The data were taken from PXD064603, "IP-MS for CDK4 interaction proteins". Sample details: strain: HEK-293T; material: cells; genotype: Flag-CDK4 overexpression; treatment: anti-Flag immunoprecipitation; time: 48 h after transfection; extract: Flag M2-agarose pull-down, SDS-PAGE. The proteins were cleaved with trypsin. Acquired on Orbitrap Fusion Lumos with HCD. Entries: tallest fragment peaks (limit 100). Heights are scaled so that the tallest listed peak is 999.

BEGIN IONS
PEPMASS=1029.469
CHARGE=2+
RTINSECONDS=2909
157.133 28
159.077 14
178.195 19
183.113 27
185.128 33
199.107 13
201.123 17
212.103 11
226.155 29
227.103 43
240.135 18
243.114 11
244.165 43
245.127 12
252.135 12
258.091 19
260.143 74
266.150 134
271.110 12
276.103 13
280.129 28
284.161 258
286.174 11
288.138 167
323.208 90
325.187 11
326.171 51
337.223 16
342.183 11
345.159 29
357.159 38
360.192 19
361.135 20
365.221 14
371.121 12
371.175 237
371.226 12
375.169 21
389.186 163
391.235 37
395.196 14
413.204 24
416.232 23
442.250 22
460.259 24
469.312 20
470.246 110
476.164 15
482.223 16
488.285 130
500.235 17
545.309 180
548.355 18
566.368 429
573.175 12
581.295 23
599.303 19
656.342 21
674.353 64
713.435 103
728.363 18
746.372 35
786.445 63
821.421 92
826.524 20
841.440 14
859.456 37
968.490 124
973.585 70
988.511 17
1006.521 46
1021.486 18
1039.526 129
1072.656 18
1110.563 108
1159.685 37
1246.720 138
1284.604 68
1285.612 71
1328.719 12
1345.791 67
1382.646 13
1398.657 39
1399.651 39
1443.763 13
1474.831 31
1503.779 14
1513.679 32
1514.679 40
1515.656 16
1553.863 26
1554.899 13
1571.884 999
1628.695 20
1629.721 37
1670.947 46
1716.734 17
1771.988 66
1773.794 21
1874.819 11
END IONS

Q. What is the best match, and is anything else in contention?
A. LATGSDDNC[Propionamide]AAFFEGPPFK
Confidence: 0.85
Close rivals: anything else, probability 0.15

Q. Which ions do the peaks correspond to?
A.
y5: 545.309
y4: 488.285
y9: 1039.526
y8: 968.490
y10: 1110.563
y7: 821.421
y11 M+1: 1285.612
y11: 1284.604
y6: 674.353
y13 M+1: 1514.679
y12 M+1: 1399.651
y12: 1398.657
y3: 391.235
b2: 185.128
y13: 1513.679
a2: 157.133
y6-H2O: 656.342
y14: 1628.695
b4-H2O: 325.187
b3: 286.174

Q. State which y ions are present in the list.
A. y3, y4, y5, y6, y7, y8, y9, y10, y11, y12, y13 and y14.

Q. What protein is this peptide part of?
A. WD repeat-containing protein 1 (WDR1, O75083), residues 162 to 180.

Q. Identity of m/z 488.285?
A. The signal at m/z 488.285 corresponds to y4, namely the last 4 residues (PPFK), charge 1+.

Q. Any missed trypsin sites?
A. None.